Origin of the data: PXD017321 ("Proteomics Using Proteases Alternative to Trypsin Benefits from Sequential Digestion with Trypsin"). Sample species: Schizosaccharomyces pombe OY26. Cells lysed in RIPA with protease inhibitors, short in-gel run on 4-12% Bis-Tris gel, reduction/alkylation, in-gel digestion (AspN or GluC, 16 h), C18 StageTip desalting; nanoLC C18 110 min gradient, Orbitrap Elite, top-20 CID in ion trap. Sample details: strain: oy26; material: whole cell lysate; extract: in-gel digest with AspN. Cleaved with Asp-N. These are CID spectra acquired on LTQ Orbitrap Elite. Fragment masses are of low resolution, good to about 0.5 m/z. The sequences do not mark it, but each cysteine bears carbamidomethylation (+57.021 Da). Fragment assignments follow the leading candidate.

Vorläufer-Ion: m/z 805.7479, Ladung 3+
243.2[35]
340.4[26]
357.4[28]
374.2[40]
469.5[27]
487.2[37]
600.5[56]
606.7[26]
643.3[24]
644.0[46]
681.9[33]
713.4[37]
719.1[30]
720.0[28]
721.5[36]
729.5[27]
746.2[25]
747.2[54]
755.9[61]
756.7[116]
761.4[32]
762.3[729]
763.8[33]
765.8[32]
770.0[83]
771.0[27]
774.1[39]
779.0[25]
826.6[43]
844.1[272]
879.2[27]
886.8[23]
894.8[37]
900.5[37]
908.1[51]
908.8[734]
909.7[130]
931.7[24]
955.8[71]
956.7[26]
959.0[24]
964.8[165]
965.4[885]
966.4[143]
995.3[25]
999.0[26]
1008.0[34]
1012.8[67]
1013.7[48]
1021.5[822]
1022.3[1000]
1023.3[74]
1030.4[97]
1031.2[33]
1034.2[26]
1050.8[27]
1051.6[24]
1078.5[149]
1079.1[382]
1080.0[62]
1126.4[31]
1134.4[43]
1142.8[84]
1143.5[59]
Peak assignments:
487.2	y4
600.5	y5
729.5	y6
879.2	y14++
844.1	b15++
908.8	b16++
965.4	b17++
1021.5	b18++
1078.5	b19++
1142.8	b20++
762.3	b20+++
Best match: DAQSGAEREIQRTMLELLNQL
Match confidence: high
Modified residues: none; Elemental formula: C100H171N31O36S; Share of listed intensity explained: 50%; Bonds covered: 7 of 20; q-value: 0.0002; Source protein: 26S proteasome regulatory subunit 4 homolog (mts2, P36612); Residues: 302-322; Organism: Schizosaccharomyces pombe; Neutral mass: 2414.222 Da; Order not shown by the fragments: D1-E7, R8-L15